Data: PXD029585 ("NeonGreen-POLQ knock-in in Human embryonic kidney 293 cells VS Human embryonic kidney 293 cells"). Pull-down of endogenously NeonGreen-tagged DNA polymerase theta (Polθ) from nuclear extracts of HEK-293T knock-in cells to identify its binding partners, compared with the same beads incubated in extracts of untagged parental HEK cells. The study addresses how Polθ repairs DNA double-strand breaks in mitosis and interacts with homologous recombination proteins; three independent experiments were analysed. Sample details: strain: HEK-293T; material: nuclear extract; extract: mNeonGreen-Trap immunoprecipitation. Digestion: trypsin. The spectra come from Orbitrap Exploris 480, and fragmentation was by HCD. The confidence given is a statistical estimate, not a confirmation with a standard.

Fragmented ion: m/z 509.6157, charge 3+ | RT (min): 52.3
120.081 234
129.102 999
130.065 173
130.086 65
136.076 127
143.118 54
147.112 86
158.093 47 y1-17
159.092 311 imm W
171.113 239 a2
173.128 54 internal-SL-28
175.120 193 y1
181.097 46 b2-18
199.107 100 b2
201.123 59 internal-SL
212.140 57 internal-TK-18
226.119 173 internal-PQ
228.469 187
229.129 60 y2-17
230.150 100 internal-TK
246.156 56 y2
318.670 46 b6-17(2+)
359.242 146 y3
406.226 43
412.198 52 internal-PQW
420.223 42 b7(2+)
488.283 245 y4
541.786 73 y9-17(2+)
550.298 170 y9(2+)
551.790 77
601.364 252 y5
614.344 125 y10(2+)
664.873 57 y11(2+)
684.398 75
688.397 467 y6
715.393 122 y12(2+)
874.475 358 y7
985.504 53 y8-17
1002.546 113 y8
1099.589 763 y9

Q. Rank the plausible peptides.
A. PTTKPQWSLELAR (confidence 99%)